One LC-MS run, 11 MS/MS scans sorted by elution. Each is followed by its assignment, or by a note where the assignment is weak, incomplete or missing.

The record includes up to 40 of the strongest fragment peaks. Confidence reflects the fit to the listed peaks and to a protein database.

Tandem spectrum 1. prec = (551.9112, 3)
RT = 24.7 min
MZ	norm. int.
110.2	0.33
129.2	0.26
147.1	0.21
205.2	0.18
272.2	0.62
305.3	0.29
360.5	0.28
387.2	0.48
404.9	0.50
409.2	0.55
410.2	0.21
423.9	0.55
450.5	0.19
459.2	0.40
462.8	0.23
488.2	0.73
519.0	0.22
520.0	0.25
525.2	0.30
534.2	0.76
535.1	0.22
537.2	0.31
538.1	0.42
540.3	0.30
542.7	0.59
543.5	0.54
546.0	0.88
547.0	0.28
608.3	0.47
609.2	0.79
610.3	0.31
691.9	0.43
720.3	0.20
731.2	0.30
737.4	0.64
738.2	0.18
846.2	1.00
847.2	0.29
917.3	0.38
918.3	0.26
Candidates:
  ARGSEDDDAQAQ(+0.98)HPR (prob. 0.85)
  ARGSEDDDAQ(+0.98)AQHPR (prob. 0.10)
Too few site-determining ions to place the modification firmly.
Matched intensity: 62%; Cleavages seen: 8 of 14
Matched peaks (best match): 272.2 = y2; 409.2 = y3; 205.2 = y3++; 538.1 = y4; 609.2 = y5; 305.3 = y5++; 737.4 = y6; 404.9 = y7++; 520.0 = y9++; 731.2 = b7; 846.2 = b8; 423.9 = b8++; 917.3 = b9; 459.2 = b9++; 691.9 = b13++; 720.3 = y6-NH3; 450.5 = b9-H2O++ or b9-NH3++; 546.0 = precursor-H2O+++; 110.2 = imm. H; 410.2 = y3 isotope; 610.3 = y5 isotope; 738.2 = y6 isotope; 847.2 = b8 isotope; 918.3 = b9 isotope

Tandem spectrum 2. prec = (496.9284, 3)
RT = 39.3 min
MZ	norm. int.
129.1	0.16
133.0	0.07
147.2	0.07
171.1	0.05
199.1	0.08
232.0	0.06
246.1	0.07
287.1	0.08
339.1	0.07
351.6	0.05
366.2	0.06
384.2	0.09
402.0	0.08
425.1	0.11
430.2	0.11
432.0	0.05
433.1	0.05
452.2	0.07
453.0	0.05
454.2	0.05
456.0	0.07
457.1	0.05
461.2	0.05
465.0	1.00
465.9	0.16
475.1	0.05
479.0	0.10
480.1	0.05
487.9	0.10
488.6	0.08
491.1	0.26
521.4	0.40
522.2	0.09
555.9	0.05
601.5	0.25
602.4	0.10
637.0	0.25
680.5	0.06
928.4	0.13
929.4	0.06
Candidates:
  ESAC(+57.02)LPEKLK(+57.02)EK (prob. 0.60)
  ESAC(+57.02)LPEK(+57.02)LKEK (prob. 0.10)
Too few site-determining ions to place the modification firmly.
Matched peaks (best match): 147.2 = y1; 461.2 = y3; 928.4 = y7; 465.0 = y7++; 521.4 = y8++; 601.5 = y9++; 637.0 = y10++; 425.1 = y10+++; 680.5 = y11++; 129.1 = y1-H2O; 199.1 = b2-H2O; 430.2 = b4-H2O; 491.1 = precursor-H2O+++; 929.4 = y7 isotope

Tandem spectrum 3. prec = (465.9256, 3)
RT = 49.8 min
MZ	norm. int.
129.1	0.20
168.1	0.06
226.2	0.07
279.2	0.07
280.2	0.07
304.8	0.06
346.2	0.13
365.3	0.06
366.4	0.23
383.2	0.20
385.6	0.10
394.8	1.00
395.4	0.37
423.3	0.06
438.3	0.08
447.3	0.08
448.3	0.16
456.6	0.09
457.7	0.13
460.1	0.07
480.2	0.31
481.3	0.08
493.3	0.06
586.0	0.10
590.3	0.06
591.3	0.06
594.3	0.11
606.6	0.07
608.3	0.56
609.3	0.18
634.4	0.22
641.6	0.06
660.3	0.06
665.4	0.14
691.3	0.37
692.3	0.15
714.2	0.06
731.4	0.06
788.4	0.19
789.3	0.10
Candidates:
  KPPGLDPPFK(+57.02)DK (prob. 0.65)
  KPPGLDPPFKDK(+57.02) (prob. 0.05)
  KPPGLDPPFKD(+57.02)K (prob. 0.05)
Too few site-determining ions to place the modification firmly.
Matched peaks (best match): 447.3 = y3; 594.3 = y4; 691.3 = y5; 346.2 = y5++; 788.4 = y6; 394.8 = y6++; 586.0 = y10++; 634.4 = y11++; 226.2 = b2; 493.3 = b5; 608.3 = b6; 304.8 = b6++; 129.1 = y1-H2O; 590.3 = b6-H2O; 591.3 = b6-NH3; 609.3 = b6 isotope; 692.3 = y5 isotope; 789.3 = y6 isotope

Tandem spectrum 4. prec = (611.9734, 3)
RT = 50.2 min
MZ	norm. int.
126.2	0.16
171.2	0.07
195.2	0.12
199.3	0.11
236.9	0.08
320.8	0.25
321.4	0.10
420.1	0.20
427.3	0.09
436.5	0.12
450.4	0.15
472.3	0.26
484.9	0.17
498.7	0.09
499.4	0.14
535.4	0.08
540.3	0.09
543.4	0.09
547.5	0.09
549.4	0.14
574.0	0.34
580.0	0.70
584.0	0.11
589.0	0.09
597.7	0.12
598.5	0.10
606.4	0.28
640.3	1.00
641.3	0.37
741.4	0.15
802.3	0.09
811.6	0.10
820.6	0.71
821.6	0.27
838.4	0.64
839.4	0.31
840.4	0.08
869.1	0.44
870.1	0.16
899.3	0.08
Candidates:
  PPPSEKEC(+57.02)APTPAPVTR (prob. 0.90)
Matched intensity: 66%; Cleavages seen: 8 of 16
Matched peaks: 472.3 = y4; 236.9 = y4++; 543.4 = y5; 640.3 = y6; 320.8 = y6++; 741.4 = y7; 838.4 = y8; 420.1 = y8++; 535.4 = y10++; 820.6 = y15++; 869.1 = y16++; 580.0 = y16+++; 195.2 = b2; 498.7 = b9++; 597.7 = b11++; 589.0 = b11-H2O++; 547.5 = b10++ or y15+++; 641.3 = y6 isotope; 839.4 = y8 isotope

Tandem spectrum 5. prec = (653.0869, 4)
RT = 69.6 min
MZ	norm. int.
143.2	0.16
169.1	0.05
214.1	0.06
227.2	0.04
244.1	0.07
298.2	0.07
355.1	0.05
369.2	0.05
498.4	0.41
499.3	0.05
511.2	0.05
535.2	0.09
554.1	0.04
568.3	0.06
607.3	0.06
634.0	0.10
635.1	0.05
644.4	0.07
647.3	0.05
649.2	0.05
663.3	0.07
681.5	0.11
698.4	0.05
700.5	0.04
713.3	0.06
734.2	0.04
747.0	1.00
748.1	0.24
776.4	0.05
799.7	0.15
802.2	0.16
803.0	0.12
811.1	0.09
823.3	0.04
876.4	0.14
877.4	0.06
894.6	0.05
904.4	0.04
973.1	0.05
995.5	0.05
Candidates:
  AAAPAEGPPGGIQPEAAEPK(+57.02)PTAEAPK (prob. 0.70)
Matched peaks: 244.1 = y2; 713.3 = y7; 995.5 = y9; 634.0 = y12++; 698.4 = y13++; 747.0 = y14++; 811.1 = y15++; 973.1 = y19++; 681.5 = y20+++; 700.5 = y21+++; 799.7 = y24+++; 143.2 = b2; 214.1 = b3; 511.2 = b6; 568.3 = b7; 876.4 = b11; 227.2 = y2-NH3; 298.2 = y3-NH3; 535.2 = y15-H2O+++; 647.3 = b8-H2O; 663.3 = b15-H2O++; 498.4 = y14+++ or y9++; 877.4 = b11 isotope

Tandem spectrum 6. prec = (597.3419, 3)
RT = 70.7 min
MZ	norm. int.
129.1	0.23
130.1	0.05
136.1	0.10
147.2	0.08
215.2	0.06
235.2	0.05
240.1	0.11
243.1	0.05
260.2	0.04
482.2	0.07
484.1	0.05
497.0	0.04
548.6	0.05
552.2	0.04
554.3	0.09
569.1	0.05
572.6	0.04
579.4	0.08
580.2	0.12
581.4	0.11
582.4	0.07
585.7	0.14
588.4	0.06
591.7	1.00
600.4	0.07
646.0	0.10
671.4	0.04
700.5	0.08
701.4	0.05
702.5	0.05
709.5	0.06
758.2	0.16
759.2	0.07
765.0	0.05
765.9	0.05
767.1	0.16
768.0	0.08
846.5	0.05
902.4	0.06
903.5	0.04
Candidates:
  EKELKPYGSSAINILK (prob. 0.99)
Matched intensity: 62%; Cleavages seen: 10 of 15
Matched peaks: 147.2 = y1; 260.2 = y2; 600.4 = y5; 671.4 = y6; 902.4 = y9; 646.0 = y12++; 702.5 = y13++; 767.1 = y14++; 554.3 = y15+++; 709.5 = b13++; 129.1 = y1-H2O; 243.1 = y2-NH3; 240.1 = b2-H2O; 482.2 = b4-H2O; 700.5 = b13-H2O++; 591.7 = precursor-H2O+++; 136.1 = imm. Y; 903.5 = y9 isotope

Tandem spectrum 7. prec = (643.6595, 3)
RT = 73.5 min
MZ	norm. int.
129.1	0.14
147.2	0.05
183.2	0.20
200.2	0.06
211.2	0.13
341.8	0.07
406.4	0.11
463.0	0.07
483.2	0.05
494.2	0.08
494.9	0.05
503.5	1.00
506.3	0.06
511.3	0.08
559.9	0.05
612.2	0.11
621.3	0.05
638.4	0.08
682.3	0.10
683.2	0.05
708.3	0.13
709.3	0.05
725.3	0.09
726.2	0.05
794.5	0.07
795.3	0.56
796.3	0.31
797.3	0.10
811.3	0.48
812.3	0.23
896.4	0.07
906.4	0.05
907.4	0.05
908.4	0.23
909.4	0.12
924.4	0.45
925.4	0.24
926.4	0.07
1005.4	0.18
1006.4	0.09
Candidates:
  KAPQQEELPLSSDMVEK (prob. 0.99)
Matched intensity: 83%; Cleavages seen: 10 of 16
Matched peaks: 147.2 = y1; 506.3 = y4; 621.3 = y5; 708.3 = y6; 795.3 = y7; 908.4 = y8; 1005.4 = y9; 503.5 = y9++; 559.9 = y10++; 200.2 = b2; 682.3 = b6; 341.8 = b6++; 811.3 = b7; 406.4 = b7++; 924.4 = b8; 463.0 = b8++; 511.3 = b9++; 129.1 = y1-H2O; 494.2 = y9-H2O++; 906.4 = b8-H2O; 907.4 = b8-NH3; 683.2 = b6 isotope; 709.3 = y6 isotope; 796.3 = y7 isotope; 812.3 = b7 isotope; 909.4 = y8 isotope; 925.4 = b8 isotope; 1006.4 = y9 isotope

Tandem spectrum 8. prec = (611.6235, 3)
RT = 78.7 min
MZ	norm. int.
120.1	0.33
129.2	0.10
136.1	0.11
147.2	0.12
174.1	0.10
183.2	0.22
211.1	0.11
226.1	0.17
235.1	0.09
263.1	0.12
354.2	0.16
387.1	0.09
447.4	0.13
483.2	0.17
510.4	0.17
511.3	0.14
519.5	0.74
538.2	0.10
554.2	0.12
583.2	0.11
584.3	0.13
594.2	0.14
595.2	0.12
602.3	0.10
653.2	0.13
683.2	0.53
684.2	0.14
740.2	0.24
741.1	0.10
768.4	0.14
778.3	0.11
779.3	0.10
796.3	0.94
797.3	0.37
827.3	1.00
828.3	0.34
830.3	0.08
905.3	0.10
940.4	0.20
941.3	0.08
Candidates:
  APQQEELPLSSDM(+31.99)VEK (prob. 0.85)
Matched intensity: 66%; Cleavages seen: 8 of 15
Matched peaks: 538.2 = y4; 653.2 = y5; 740.2 = y6; 827.3 = y7; 940.4 = y8; 519.5 = y9++; 554.2 = b5; 683.2 = b6; 796.3 = b7; 447.4 = b8++; 510.4 = y9-H2O++; 778.3 = b7-H2O; 768.4 = a7; 684.2 = b6 isotope; 741.1 = y6 isotope; 797.3 = b7 isotope; 828.3 = y7 isotope; 941.3 = y8 isotope

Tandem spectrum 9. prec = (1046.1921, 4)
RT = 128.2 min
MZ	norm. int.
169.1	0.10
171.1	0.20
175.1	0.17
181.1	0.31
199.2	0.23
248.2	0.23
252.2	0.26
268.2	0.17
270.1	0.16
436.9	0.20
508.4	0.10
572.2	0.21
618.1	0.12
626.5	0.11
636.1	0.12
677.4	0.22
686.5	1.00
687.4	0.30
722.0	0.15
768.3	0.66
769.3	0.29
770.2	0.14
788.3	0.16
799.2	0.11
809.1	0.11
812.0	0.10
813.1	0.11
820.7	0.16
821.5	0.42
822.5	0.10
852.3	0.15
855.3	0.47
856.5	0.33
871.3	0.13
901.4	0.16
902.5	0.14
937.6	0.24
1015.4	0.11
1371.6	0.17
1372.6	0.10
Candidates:
  SC(+57.02)SADDYADLVFDC(+57.02)ADSQHSTPVPTAPTSAC(+57.02)SPSFFDR (prob. 0.90)
Matched intensity: 47%; Cleavages seen: 8 of 37
Matched peaks: 175.1 = y1; 768.3 = y6; 855.3 = y7; 1015.4 = y8; 508.4 = y8++; 1371.6 = y12; 686.5 = y12++; 248.2 = b2; 636.1 = b6; 799.2 = b7; 618.1 = b6-H2O; 852.3 = b8-H2O; 769.3 = y6 isotope; 856.5 = y7 isotope; 1372.6 = y12 isotope

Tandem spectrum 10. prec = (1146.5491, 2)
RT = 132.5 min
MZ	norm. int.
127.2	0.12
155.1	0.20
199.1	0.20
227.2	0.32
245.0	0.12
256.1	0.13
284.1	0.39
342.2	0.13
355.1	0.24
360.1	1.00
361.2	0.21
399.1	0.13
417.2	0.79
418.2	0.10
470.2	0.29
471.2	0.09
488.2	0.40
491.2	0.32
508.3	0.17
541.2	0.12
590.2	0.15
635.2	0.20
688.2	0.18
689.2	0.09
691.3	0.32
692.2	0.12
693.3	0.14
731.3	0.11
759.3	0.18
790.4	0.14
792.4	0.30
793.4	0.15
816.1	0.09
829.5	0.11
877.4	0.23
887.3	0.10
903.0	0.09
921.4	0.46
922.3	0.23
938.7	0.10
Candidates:
  GLSHLGQVEPVPWADAFAGPED (prob. 0.90)
Matched intensity: 60%; Cleavages seen: 8 of 21
Matched peaks: 360.1 = y3; 417.2 = y4; 488.2 = y5; 635.2 = y6; 508.3 = b5; 693.3 = b7; 792.4 = b8; 921.4 = b9; 829.5 = b16++; 903.0 = b17++; 245.0 = y2-H2O; 342.2 = y3-H2O; 399.1 = y4-H2O; 470.2 = y5-H2O; 688.2 = y7-H2O; 361.2 = y3 isotope; 418.2 = y4 isotope; 471.2 = y5-H2O isotope; 689.2 = y7-H2O isotope; 793.4 = b8 isotope; 922.3 = b9 isotope

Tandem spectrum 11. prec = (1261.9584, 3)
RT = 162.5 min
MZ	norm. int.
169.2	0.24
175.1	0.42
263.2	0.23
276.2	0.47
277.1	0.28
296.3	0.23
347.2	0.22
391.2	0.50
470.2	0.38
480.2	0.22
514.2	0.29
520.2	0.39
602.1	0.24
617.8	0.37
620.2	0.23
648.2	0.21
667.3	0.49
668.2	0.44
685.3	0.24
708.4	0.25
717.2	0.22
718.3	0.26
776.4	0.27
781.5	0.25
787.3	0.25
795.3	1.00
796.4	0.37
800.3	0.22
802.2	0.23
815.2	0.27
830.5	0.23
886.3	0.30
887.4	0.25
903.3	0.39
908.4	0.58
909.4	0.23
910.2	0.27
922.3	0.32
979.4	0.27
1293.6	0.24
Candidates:
  DFQTQSLTGNSILAQFAGEDPVVALEAALQFEDTR picked at isotope +2 (prob. 0.75)
  DFQTQSLTGN(+0.98)SILAQFAGEDPVVALEAALQFEDTR picked at isotope +1 (prob. 0.10)
Either deamidation, or the instrument picked a heavier isotope.
Matched peaks (best match): 175.1 = y1; 276.2 = y2; 520.2 = y4; 667.3 = y5; 795.3 = y6; 908.4 = y7; 979.4 = y8; 781.5 = y14++; 263.2 = b2; 620.2 = b5; 391.2 = y3 or b3; 796.4 = y6 isotope; 909.4 = y7 isotope

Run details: The digest was prepared with trypsin. For these spectra the fragmentation method was HCD. Fragment masses are of low resolution, good to about 0.5 m/z.